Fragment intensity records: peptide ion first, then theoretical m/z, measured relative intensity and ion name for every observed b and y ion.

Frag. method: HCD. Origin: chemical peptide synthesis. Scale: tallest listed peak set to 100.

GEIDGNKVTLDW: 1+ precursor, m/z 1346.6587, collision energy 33
187.071 23 b2
300.155 24 b3
320.124 12 y2
415.182 32 b4
472.204 14 b5
586.247 25 b6
714.342 24 b7
761.419 15 y6
813.410 100 b8
875.462 3 y7
914.458 23 b9
932.484 9 y8
1027.542 13 b10
1142.569 17 b11
1160.595 4 y10

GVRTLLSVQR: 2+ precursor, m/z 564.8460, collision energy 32
157.097 31 b2
175.119 100 y1
303.178 8 y2
313.198 30 b3
364.227 5 b7^2
402.246 8 y3
414.246 5 b4
477.790 2 b9^2
486.801 10 y8^2
489.278 32 y4
527.330 9 b5
536.335 2 y9^2
602.362 42 y5
640.414 23 b6
715.446 30 y6
727.446 30 b7
816.494 61 y7
826.515 42 b8
954.573 44 b9
972.595 11 y8

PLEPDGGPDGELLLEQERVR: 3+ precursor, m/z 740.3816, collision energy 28
175.119 2 y1
211.144 29 b2
340.187 34 b3
552.266 1 b5
671.378 13 y11^2
777.418 11 y13^2
805.928 6 y14^2
834.439 25 y15^2
891.953 10 y16^2
940.479 100 y17^2
1005.000 20 y18^2
1061.542 6 y19^2

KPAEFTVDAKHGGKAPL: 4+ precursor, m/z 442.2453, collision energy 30
132.102 4 y1
213.621 1 b4^2
226.155 6 b2
229.155 100 y2
293.512 5 y9^3
297.192 5 b3
300.192 11 y3
331.854 3 y10^3
337.679 4 b6^2
340.198 19 y7^2
363.198 2 b10^3
364.877 6 y11^3
398.559 2 y12^3
404.245 7 y8^2
426.235 37 b4
428.287 1 y4
439.764 25 y9^2
485.308 4 y5
497.277 90 y10^2
513.276 1 b15^3
514.275 1 y15^3
542.330 12 y6
546.626 7 y16^3
546.812 50 y11^2
573.303 44 b5
597.336 16 y12^2
669.844 1 b13^2
670.870 2 y13^2
674.351 30 b6
679.389 21 y7
735.391 2 y14^2
770.910 1 y15^2
773.419 1 b7
807.484 2 y8
878.521 1 y9
888.446 1 b8
993.548 3 y10

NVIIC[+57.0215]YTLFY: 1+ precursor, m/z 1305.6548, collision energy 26
327.203 92 b3
440.287 70 b4
864.428 100 b7
977.512 80 b8
1124.581 76 b9

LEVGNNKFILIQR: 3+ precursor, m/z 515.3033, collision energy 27
175.119 2 y1
208.634 1 y3^2
243.134 30 b2
265.176 1 y4^2
303.178 5 y2
321.719 1 y5^2
342.202 2 b3
378.206 1 b7^2
399.224 1 b4
416.262 9 y3
451.740 1 b8^2
459.300 1 y7^2
508.282 1 b9^2
516.322 2 y8^2
529.346 18 y4
564.824 1 b10^2
573.343 3 y9^2
601.854 27 y10^2
627.310 1 b6
642.430 11 y5
651.388 100 y11^2
715.909 30 y12^2
755.405 2 b7
789.498 12 y6
902.473 5 b8
917.593 2 y7
1015.557 2 b9
1031.636 1 y8
1128.641 1 b10
1202.700 1 y10